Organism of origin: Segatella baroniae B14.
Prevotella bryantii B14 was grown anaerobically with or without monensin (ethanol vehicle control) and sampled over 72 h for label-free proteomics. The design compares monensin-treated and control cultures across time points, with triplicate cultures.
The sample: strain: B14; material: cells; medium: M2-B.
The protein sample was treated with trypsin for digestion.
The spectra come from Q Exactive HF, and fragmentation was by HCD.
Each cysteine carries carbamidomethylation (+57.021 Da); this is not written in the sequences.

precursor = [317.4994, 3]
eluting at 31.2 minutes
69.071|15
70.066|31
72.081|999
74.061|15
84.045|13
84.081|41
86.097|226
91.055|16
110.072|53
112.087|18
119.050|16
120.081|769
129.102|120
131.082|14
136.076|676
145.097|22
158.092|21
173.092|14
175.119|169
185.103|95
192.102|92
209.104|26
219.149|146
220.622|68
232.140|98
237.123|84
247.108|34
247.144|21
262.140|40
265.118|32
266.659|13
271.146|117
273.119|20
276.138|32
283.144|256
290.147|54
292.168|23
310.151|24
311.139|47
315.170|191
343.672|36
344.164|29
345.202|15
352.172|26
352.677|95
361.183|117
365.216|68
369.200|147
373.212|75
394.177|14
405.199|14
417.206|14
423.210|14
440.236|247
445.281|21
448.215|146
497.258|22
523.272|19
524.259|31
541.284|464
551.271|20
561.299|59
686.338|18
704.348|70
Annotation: 72.081 (immonium V), 120.081 (immonium F), 136.076 (immonium Y), 541.284 (y5), 283.144 (internal FY-CO), 440.236 (y4), 175.119 (y1), 369.200 (y3), 219.149 (a2), 271.146 (y5++), 232.140 (y2), 185.103 (y3++), 352.677 (y6++), 237.123 (internal YT-CO), 704.348 (y6), 220.622 (y4++), 110.072 (immonium H), 311.139 (internal FY), 262.140 (y5-H2O++), 343.672 (y6-H2O++), 247.108 (internal YT-H2O), 265.118 (internal YT), 524.259 (y5-NH3), 344.164 (y6-NH3++), 209.104 (internal AH), 352.172 (y3-NH3), 310.151 (internal TAH), 145.097 (internal TA-CO), 247.144 (b2), 158.092 (y1-NH3), 523.272 (y5-H2O), 112.087 (immonium R-NH3), 686.338 (y6-H2O), 74.061 (immonium T), 423.210 (y4-NH3), 173.092 (internal TA), 417.206 (y7-H2O++)
Sequences that fit: {"VFYTAHGR": "99%"}
Modifications: none
Molecular formula: C44H63N13O11
Monoisotopic mass: 949.4770 Da
Mass error: -0.7 ppm
Intensity explained: 77%
Cleavages seen: 6 of 7
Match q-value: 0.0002
From protein: Carboxy-processing protease (PBR_0012, D8DXI2)
Observed mass: 949.476 Da